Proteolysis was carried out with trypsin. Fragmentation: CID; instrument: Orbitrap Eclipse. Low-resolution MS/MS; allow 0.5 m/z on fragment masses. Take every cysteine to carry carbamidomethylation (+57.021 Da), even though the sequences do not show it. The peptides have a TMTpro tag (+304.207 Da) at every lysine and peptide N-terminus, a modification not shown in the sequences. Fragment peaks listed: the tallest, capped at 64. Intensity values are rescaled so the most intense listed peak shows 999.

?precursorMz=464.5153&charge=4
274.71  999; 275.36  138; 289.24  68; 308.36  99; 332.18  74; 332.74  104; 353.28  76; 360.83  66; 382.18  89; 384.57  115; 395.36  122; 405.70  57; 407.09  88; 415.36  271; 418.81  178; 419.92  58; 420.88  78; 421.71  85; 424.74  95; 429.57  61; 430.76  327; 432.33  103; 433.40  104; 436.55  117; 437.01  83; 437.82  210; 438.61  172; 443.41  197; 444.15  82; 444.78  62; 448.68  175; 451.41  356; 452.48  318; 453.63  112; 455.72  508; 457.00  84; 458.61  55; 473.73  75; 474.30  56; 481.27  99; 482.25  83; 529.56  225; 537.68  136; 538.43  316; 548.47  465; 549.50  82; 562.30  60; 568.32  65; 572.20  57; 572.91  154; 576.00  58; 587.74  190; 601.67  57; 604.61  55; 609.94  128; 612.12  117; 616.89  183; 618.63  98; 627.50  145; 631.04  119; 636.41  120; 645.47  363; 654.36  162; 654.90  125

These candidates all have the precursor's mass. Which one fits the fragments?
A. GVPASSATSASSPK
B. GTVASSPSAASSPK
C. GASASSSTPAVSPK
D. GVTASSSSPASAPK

D, that is, GVTASSSSPASAPK. Matched fragment ions of the b and y series: 3 for A, 7 for B, 4 for C and 9 for D.

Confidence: almost certain, 99%
Fragment assignments: {"274.71": "y2++", "433.40": "a2 or y1-H2O", "451.41": "y1", "481.27": "y7++", "548.47": "y2", "549.50": "y2 M+1", "562.30": "b3", "568.32": "y9++", "612.12": "y10++", "645.47": "b12-H2O++", "654.36": "b12++"}